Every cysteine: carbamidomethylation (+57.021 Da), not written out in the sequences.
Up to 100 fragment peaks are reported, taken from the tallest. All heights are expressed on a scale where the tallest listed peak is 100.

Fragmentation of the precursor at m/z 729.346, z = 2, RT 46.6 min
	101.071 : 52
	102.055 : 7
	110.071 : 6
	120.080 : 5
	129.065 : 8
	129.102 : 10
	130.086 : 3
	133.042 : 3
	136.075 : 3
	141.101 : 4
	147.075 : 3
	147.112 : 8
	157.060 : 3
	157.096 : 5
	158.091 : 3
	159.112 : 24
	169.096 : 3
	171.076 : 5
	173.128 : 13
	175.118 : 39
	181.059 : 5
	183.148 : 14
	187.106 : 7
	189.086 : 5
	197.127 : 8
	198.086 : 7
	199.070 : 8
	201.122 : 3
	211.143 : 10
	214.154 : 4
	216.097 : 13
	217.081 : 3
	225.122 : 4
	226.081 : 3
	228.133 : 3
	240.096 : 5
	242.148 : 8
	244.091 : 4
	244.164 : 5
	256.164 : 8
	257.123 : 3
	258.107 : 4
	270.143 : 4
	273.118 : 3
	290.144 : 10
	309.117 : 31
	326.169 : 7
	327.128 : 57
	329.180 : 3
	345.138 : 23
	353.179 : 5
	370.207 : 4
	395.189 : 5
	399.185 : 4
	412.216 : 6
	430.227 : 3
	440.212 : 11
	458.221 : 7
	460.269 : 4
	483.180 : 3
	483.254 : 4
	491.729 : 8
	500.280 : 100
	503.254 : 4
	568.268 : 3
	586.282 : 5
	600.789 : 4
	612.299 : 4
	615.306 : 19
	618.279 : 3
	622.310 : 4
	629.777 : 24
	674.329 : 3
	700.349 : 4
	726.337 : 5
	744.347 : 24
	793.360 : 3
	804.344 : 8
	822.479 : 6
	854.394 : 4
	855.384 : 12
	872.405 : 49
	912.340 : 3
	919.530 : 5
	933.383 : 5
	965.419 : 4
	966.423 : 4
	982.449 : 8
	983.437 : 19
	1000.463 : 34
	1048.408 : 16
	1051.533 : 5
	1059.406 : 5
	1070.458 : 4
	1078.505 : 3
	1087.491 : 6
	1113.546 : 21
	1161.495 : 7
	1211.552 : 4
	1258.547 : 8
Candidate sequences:
1) ESQLQQEDPIDR	high
Mods: none
Share of listed intensity explained: 64%
Bond coverage: 9 of 11
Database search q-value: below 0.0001
Protein: RAB GTPase activating protein 1 like (RABGAP1L, A0A671V5M0)
Protein's organism: Sparus aurata
Residues the ladder does not order: E1-S2, P9-I10
Interpreted peaks: 500.28 = y4, 327.13 = b3-H2O, 101.07 = imm(Q), 872.41 = y7, 175.12 = y1, 1000.46 = y8, 744.35 = y6, 345.14 = b3, 1113.55 = y9, 615.31 = y5, 983.44 = y8-NH3, 183.15 = internal-PI-CO, 216.10 = internal-SQ, 855.38 = y7-NH3, 440.21 = b4-H2O, 290.14 = y2, 211.14 = internal-PI, 242.15 = internal-QL, 199.07 = b2-H2O, 982.45 = y8-H2O, 491.73 = y8-H2O++, 326.17 = internal-DPI, 198.09 = internal-SQ-H2O, 458.22 = b4, 102.06 = a1, 240.10 = internal-QE-H2O, 586.28 = b5, 189.09 = a2, 726.34 = y6-H2O, 854.39 = y7-H2O, 483.25 = y4-NH3, 214.15 = internal-QL-CO, 612.30 = y10-H2O++, 370.21 = internal-QLQ, 258.11 = internal-QE, 217.08 = b2, 329.18 = internal-SQL, 568.27 = b5-H2O, 273.12 = y2-NH3, 158.09 = y1-NH3, 430.23 = a4, 257.12 = internal-QQ

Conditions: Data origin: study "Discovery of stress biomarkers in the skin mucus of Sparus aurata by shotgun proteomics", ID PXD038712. Origin (species): Sparus aurata. The sample: material: skin mucus; treatment: hypoxia. The protein sample was treated with trypsin for digestion. Recorded on Q Exactive.